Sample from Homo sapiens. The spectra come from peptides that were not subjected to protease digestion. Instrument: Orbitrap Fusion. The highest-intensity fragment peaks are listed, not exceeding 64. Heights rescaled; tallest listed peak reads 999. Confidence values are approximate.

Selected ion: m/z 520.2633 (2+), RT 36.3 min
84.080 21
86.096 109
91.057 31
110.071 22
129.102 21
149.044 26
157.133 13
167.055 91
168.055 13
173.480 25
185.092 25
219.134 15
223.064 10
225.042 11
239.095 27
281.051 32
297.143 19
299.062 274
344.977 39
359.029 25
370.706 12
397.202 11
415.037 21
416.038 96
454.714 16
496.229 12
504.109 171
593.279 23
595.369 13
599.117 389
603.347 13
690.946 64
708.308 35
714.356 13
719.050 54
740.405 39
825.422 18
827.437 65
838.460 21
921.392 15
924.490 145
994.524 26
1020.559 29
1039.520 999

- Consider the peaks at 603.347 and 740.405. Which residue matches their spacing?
  Difference 137.058, in line with histidine (H) (residue mass 137.059).

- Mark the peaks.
  y2 = 219.134, y5 = 603.347, y6 = 740.405, y6^2 = 370.706, y7 = 827.437, y8 = 924.490, b5 = 593.279, b5^2 = 297.143, b6 = 708.308, b8^2 = 454.714, a2 = 185.092, p = 1039.520, Imm-L/I = 86.096, Imm-H = 110.071

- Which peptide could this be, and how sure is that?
  1. DPSHRDISL | confident